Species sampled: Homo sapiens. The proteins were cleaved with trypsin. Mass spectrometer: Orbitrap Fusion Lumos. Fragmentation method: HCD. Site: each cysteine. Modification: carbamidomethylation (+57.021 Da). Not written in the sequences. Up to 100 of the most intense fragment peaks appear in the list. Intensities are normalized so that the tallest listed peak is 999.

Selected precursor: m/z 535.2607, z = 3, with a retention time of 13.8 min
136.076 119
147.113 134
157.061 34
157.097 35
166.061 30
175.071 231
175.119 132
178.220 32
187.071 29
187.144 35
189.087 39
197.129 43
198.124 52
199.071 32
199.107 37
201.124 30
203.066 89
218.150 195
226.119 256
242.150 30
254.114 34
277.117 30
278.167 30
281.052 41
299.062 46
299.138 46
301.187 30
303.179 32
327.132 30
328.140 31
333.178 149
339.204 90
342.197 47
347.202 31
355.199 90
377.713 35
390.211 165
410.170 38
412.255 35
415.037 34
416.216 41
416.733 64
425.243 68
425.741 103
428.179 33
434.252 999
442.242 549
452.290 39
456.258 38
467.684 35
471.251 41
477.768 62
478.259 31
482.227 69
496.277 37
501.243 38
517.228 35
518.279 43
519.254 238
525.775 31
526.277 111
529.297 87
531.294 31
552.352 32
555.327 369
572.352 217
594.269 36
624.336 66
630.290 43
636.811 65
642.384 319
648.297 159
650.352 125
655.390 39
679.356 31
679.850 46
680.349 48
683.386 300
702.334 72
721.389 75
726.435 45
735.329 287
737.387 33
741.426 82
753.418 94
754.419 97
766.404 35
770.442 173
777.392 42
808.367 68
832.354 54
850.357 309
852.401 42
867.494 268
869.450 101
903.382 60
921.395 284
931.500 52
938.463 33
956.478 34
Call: RLGDLQADSEESQR
Estimated confidence: high
Modified residues: none
Molecular formula: C63H106N22O27
Bonds covered: 10 of 13
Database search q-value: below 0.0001
Source protein: Unconventional myosin-XVIIIa (MYO18A, Q92614)
Location: 1410-1423
Protein's organism: Homo sapiens
Residues whose order the peaks leave open: R1-D4
Annotation: y1 at 175.119; b5²⁺ at 278.167; y2 at 303.179; b6²⁺ at 342.197; b7²⁺ at 377.713; y3 at 390.211; b4 at 442.242; y4-H2O at 501.243; y4 at 519.254; b5 at 555.327; y5-H2O at 630.290; y5 at 648.297; a6 at 655.390; b6 at 683.386; y6 at 735.329; b7 at 754.419; y7-H2O at 832.354; y7 at 850.357; b8 at 869.450; y8-H2O at 903.382; y8 at 921.395; b9 at 956.478